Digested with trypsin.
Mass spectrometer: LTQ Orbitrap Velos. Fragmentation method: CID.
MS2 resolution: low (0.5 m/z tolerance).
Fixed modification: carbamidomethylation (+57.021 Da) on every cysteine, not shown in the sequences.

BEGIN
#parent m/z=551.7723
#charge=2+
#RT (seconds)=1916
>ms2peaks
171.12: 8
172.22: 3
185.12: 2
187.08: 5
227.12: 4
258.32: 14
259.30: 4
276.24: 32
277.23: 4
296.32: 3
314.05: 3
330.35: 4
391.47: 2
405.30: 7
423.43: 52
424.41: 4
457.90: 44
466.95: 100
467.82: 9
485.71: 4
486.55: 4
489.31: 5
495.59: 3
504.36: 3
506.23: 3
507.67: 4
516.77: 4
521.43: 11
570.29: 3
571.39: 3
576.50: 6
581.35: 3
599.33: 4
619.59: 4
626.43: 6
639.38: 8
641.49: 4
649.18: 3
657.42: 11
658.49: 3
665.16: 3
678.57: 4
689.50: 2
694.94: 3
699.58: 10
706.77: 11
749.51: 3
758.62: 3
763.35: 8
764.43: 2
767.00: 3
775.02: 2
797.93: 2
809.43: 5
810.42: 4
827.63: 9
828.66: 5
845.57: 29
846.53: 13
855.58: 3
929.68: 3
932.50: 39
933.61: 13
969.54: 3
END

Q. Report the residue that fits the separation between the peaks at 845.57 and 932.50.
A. With a residue mass of 87.03, serine (S) matches the gap of 86.93.

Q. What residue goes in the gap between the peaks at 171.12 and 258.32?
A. The spacing of 87.20 matches serine (S), whose residue mass is 87.03.

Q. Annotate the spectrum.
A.
  276.24 y2
  391.47 y3
  504.36 y4
  845.57 y7
  423.43 y7²⁺
  932.50 y8
  466.95 y8²⁺
  171.12 b2
  258.32 b3
  599.33 b6
  827.63 b8
  457.90 y8-H2O²⁺
  581.35 b6-H2O
  809.43 b8-H2O
  828.66 b8 13C
  846.53 y7 13C
  933.61 y8 13C

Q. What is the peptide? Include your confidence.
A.
1) AVSPEDLDTR	99%

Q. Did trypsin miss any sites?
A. Zero missed sites.